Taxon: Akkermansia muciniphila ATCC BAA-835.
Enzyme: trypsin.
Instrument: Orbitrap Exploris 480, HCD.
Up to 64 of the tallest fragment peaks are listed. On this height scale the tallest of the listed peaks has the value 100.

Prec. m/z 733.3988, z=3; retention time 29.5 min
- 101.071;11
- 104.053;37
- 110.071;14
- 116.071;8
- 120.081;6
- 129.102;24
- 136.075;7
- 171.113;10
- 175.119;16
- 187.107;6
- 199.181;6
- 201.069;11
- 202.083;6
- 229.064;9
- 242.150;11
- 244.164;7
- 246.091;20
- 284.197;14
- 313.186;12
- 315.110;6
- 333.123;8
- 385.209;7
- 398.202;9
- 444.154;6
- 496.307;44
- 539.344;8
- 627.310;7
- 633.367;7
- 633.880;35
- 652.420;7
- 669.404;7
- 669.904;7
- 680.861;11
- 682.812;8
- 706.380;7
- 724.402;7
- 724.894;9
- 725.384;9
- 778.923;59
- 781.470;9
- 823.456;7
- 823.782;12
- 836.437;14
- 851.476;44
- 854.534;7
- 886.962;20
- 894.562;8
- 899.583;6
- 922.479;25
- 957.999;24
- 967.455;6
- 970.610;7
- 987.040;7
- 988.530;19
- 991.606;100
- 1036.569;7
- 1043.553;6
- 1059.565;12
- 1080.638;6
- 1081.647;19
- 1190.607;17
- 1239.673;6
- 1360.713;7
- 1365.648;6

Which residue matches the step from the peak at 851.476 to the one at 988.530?
They sit 137.054 apart, and that matches histidine (H) (residue mass 137.059).

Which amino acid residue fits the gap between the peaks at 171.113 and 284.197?
Taking the difference yields 113.084, in agreement with leucine or isoleucine (L/I), residue mass 113.084.

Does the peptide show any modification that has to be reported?
The answer is no.

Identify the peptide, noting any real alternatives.
IGIAATDPVGIMAHPVETIHR
P(correct): 99%

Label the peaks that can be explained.
104.053  immonium M
110.071  immonium H
171.113  b2
175.119  y1
242.150  internal GIA
284.197  b3
313.186  internal GIAA
680.861  y12^2
778.923  y14^2
836.437  y15^2
851.476  y7
886.962  y16^2
922.479  y17^2
957.999  y18^2
988.530  y8
1059.565  y9
1190.607  y10
1360.713  y12
Probable co-eluting peptide: MNSEPSNVVKFYNGEQIPLELHKVR (4+), giving b2 246.091, b3 333.123, y4 539.344, y5 652.420, y6 781.470, y8 991.606